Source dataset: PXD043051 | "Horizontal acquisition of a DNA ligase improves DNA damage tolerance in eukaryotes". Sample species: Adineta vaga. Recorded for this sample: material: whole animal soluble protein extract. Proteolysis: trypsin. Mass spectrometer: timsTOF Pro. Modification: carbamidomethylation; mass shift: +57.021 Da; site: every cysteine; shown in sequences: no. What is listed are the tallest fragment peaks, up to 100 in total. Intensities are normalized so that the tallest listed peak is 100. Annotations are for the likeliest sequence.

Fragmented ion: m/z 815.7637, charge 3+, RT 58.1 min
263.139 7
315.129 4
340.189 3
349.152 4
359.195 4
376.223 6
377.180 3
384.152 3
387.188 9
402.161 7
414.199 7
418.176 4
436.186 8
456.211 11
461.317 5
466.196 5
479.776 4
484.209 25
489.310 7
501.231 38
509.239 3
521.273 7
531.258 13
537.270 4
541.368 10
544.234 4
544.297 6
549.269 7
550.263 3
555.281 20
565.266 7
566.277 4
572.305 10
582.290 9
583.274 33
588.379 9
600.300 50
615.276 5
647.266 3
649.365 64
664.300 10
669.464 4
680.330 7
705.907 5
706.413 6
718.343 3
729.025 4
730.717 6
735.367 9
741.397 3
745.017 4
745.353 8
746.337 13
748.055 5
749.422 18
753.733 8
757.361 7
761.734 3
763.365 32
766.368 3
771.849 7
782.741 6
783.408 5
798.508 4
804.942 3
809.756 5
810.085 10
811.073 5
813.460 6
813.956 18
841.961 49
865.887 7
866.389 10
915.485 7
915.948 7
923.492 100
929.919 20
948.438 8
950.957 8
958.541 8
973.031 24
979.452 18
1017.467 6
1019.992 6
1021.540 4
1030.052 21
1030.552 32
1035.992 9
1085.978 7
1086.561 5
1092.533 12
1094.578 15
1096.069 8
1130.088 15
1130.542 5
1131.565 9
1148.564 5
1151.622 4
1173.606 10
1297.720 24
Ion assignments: int AEN 315.13; int PLE 340.19; int YGQ 349.15; a4 359.20; b4 387.19; int SAEN 402.16; int CEK 418.18; int YGQS 436.19; y8++ 479.78; b5-NH3 484.21; b5 501.23; y5 541.37; y9++ 544.30; y11++ 649.37; y6 669.46; y20+++ 753.73; int PLECEK 757.36; y21+++ 782.74; y7 798.51; p-H2O+++ 809.76; p-NH3+++ 810.09; y8 958.54; y17++ 973.03; y18-NH3++ 1021.54; y18++ 1030.05; y18++ 13C 1030.55; y19++ 1094.58; y20++ 1130.09; b11-H2O 1130.54; b11 1148.56; y21++ 1173.61; y11 1297.72
Matches: {"VSAENLYGQSVPLECEKPIIAK": "98%"}
Modified residues: only the fixed ones | Elemental formula: C108H177N27O35S | Monoisotopic mass: 2444.2621 Da | Error: +2.9 ppm | Intensity explained: 35% | Bond coverage: 11 of 21 | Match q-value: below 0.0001 | Residues whose order the peaks leave open: L6-V11, P12-L13, P18-K22